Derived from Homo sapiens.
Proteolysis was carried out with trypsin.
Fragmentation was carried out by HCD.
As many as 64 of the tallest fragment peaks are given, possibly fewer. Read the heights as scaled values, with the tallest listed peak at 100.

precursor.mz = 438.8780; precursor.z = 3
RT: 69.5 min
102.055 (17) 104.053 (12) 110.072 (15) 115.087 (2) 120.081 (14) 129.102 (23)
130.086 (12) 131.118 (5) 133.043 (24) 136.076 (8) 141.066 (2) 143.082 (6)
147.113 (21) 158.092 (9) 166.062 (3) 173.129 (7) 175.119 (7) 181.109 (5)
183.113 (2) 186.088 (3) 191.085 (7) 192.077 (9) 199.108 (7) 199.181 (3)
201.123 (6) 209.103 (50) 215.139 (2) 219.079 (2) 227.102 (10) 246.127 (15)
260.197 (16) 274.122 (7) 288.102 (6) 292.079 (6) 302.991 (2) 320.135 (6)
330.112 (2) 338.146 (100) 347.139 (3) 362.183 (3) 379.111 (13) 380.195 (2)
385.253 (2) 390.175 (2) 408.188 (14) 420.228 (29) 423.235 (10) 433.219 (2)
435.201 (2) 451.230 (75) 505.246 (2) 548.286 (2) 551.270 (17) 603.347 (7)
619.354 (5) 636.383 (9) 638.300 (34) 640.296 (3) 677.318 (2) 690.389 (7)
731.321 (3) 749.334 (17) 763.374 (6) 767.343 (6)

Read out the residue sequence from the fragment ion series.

Precursor neutral mass is 1313.612 Da (m/z 438.8780, charge state 3+).

y ladder, read from the C-terminal end, beginning with water plus a proton (19.018):
y1 147.113: +128.095 = K
y2 260.197: +113.084 = L/I
y3 420.228: +160.031 = C(+57.02)
y4 551.270: +131.042 = M
y5 638.300: +87.030 = S
y6 767.343: +129.043 = E
How far from the last y ion to MH+? 547.28 = a gap that this step does not resolve

Take a proton (1.007) as the start and read the b series from the N-terminus:
b2 209.103: +208.096 = possibly A + H
b3 338.146: +129.043 = E
b4 451.230: +113.084 = L/I
b5 548.286: +97.056 = P
b6 677.318: +129.032 = E

Partial sequence: {208.096}ELPESMC[Carbamidomethyl]LK. Each L may be isoleucine.

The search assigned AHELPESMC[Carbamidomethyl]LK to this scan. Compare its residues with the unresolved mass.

208.096: AH, 208.096 by calculation
The peptide's calculated mass is 1313.611 Da.

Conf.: 99%
Ions assigned: 102.055 imm(E) | 104.053 imm(M) | 110.072 imm(H) | 129.102 y1-18 | 130.086 y1-17 | 133.043 imm(C(cam)) | 147.113 y1 | 181.109 a2 | 191.085 internal SM-28 | 199.108 internal PE-28 | 209.103 b2 | 219.079 internal SM | 227.102 internal PE | 246.127 internal C[Carbamidomethyl]L-28 | 260.197 y2 | 274.122 internal C[Carbamidomethyl]L | 292.079 internal MC[Carbamidomethyl] | 320.135 b3-18 | 338.146 b3 | 362.183 internal HEL-18 | 379.111 internal SMC[Carbamidomethyl] | 380.195 internal HEL | 420.228 y3 | 423.235 a4 | 433.219 b4-18 | 451.230 b4 | 548.286 b5 | 551.270 y4 | 638.300 y5 | 677.318 b6 | 749.334 y6-18 | 767.343 y6